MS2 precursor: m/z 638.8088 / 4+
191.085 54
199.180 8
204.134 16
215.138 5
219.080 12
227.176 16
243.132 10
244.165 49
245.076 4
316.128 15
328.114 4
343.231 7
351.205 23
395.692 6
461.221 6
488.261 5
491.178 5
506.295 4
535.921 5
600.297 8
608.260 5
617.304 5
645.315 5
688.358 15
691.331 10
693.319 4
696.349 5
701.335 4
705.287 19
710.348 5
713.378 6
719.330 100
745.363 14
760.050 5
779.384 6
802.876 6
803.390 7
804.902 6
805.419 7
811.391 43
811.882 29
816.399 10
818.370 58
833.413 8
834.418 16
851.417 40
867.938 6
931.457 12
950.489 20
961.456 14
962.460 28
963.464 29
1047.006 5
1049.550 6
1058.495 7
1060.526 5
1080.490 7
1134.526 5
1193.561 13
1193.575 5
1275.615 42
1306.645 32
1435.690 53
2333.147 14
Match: SMGGKEDLIWELLNQAQEHFGK with a sodium ion in place of a proton (+21.982 Da); the site is not settled
How sure: 90%
Next best: none found
Species: Homo sapiens; Precursor neutral mass: 2551.206 Da
Labelled peaks: b8 = 818.370 | a2 = 191.085 | y12 = 1435.690 | y13(2+) = 811.391 | p(3+) = 851.417 | y3 = 351.205 | b7 = 705.287 | y2 = 204.134 | y6 = 745.363 | b2 = 219.080 | b9 = 931.457 | y7 = 816.399 | b12(2+) = 691.331 | y9 = 1058.495 | y13-17(2+) = 802.876 | y14(2+) = 867.938 | b5 = 461.221 | y5 = 617.304 | y4 = 488.261

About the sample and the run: Species sampled: Homo sapiens. Proteins were proteolysed with trypsin. Source instrument: Q Exactive. The peak lists were processed by MaxQuant, which moves fragments of known charge to their 1+ m/z.